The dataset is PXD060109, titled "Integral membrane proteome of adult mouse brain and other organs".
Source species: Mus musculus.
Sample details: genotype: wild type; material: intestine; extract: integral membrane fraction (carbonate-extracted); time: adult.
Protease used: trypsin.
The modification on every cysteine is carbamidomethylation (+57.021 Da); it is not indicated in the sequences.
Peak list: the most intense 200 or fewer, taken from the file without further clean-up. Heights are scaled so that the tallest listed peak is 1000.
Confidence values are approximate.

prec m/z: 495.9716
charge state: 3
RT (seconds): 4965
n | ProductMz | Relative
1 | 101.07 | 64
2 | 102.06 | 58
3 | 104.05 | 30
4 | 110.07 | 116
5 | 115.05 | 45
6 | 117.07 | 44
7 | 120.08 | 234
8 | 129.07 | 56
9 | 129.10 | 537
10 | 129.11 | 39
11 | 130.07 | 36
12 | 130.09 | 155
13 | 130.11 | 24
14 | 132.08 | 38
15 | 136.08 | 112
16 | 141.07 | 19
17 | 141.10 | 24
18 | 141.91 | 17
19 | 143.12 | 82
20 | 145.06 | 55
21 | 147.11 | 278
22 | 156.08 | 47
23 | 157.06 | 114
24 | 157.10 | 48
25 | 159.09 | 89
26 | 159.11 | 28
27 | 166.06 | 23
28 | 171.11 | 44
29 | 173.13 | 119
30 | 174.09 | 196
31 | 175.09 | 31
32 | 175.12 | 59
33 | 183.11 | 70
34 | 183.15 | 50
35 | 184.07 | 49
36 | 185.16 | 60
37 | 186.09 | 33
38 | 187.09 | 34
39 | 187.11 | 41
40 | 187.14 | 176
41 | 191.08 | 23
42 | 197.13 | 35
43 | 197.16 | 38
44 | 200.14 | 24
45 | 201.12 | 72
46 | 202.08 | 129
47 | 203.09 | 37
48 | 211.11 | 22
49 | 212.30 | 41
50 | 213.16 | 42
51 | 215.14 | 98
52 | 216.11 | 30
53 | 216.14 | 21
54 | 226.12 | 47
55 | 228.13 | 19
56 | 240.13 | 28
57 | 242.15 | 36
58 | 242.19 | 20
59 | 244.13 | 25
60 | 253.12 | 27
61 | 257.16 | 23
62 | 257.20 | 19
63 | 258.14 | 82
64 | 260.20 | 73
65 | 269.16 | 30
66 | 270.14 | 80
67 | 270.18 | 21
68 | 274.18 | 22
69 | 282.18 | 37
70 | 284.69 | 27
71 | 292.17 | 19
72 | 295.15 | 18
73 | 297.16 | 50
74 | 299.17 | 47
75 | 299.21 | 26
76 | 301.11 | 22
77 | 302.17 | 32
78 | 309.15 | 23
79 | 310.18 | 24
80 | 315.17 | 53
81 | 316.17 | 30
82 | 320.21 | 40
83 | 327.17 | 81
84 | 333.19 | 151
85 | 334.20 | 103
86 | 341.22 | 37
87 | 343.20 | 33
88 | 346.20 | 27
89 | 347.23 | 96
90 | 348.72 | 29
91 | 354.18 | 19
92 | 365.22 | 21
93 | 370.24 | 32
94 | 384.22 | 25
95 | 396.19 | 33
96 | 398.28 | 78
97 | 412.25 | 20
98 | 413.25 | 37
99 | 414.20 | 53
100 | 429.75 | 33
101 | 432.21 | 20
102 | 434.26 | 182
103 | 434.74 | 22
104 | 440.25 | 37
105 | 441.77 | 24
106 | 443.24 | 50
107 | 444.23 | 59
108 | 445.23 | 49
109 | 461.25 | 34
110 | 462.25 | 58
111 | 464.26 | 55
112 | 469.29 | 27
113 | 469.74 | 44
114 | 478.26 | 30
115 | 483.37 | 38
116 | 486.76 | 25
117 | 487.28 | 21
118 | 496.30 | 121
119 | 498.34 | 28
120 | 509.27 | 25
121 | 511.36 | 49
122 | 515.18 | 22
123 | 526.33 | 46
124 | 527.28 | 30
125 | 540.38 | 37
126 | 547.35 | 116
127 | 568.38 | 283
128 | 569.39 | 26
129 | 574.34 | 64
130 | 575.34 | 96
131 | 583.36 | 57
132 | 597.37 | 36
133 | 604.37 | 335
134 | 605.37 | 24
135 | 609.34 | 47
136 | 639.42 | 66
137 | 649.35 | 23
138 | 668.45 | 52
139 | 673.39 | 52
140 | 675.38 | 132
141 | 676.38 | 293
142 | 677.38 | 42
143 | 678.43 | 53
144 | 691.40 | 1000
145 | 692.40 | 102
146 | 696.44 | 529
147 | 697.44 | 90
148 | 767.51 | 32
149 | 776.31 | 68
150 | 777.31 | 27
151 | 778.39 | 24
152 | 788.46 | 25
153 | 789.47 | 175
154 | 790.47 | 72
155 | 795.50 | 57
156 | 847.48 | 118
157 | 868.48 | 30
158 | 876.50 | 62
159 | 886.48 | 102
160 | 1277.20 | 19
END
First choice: KVAVIGAGVSGLSSIK [near certain, 99%]
Formula: C66H120N18O20
Calculated monoisotopic mass: 1484.8926 Da
Mass error: +0.2 ppm
Explained intensity: 44%
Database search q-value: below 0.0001
Protein: Dimethylaniline monooxygenase [N-oxide-forming] 4 (Fmo4, Q8VHG0)
Position in protein: 4-19
Organism: Mus musculus
Measured neutral mass: 1484.893 Da
Stretches of unproven order: K1-A3
Assignments: 147.11 y1 | 260.20 y2 | 347.23 y3 | 434.26 y4 | 547.35 y5 | 274.18 y5^2 | 604.37 y6 | 691.40 y7 | 346.20 y7^2 | 847.48 y9 | 299.21 b3 | 398.28 b4 | 511.36 b5 | 568.38 b6 | 284.69 b6^2 | 639.42 b7 | 320.21 b7^2 | 696.44 b8 | 348.72 b8^2 | 795.50 b9 | 441.77 b10^2 | 129.10 y1-H2O | 130.09 y1-NH3 | 242.19 y2-H2O | 673.39 y7-H2O | 282.18 b3-NH3 | 141.10 b3-H2O^2 | 678.43 b8-H2O | 483.37 a5 | 668.45 a8 | 767.51 a9 | 186.09 internal-GAG | 226.12 internal-GVS-H2O | 228.13 internal-AGV | 240.13 internal-SGL-H2O | 242.15 internal-IGA | 244.13 internal-GVS | 258.14 internal-SGL | 299.17 internal-IGAG | 341.22 internal-AVIG | 569.39 b6 isotope | 605.37 y6 isotope | 692.40 y7 isotope | 697.44 b8 isotope
Apparently also in the isolation window: NSLTLQWK (2+, m/z 495.27): 202.08 b2 | 315.17 b3 | 333.19 y2 | 461.25 y3 | 574.34 y4 | 675.38 y5 | 788.46 y6